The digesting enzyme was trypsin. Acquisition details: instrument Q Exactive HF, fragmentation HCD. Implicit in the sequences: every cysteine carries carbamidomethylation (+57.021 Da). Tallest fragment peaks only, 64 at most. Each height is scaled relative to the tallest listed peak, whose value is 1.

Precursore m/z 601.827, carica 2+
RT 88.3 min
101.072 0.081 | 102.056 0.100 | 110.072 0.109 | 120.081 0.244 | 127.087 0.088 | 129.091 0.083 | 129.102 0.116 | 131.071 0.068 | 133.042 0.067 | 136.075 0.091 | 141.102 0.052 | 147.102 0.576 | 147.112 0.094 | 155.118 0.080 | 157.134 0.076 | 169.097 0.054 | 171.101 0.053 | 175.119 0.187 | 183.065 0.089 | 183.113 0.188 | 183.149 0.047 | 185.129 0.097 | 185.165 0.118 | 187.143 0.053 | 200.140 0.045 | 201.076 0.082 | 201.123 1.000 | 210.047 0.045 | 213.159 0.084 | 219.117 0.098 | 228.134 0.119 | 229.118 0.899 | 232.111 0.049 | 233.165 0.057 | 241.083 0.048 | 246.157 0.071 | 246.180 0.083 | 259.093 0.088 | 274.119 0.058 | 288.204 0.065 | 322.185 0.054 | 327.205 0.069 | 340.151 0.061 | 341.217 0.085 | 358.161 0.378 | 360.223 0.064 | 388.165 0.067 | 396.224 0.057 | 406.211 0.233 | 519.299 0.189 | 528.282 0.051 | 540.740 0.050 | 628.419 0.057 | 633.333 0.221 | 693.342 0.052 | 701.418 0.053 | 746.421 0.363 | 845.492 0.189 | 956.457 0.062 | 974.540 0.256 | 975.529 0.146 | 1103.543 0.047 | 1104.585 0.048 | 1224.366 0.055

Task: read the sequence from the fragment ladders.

The uncharged mass of the precursor at m/z 601.827 (2+) is 1201.639 Da.

The y-ion series, read from the C-terminus, with a start of 19.018 (water plus a proton):
y1 147.112: +128.094 = K
y2 246.180: +99.068 = V
y3 406.211: +160.031 = C(+57.02)
y4 519.299: +113.088 = L/I
y5 633.333: +114.034 = N
y6 746.421: +113.088 = L/I
y7 845.492: +99.071 = V
y8 974.540: +129.048 = E
MH+ - last y ion: 228.11 = a gap that fits D + L/I, or E + V, or M + P (order open)

b-ion series, N-terminus onward, starting at 1.007 (a proton):
b2 229.118: +228.111 = a gap that fits D + L/I, or E + V, or M + P (order open)
b3 358.161: +129.043 = E

Putting the steps together: <228.111>EVLNLCVK. This is not a full sequence. Read L as L or I.

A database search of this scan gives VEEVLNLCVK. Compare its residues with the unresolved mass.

228.111: VE, 228.111 by calculation
Peptide mass: 1201.638 Da (calculated).

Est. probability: 99%
Peak assignments: 102.056 = imm(E) | 129.102 = y1-H2O | 133.042 = imm(C(cam)) | 147.112 = y1 | 185.165 = int. VL-CO | 200.140 = int. LN-CO | 201.123 = a2 | 213.159 = int. VL | 228.134 = int. LN | 229.118 = b2 | 241.083 = int. EE-H2O | 246.180 = y2 | 259.093 = int. EE | 340.151 = b3-H2O | 341.217 = int. LNL | 358.161 = b3 | 388.165 = int. NLC | 406.211 = y3 | 519.299 = y4 | 633.333 = y5 | 746.421 = y6 | 845.492 = y7 | 974.540 = y8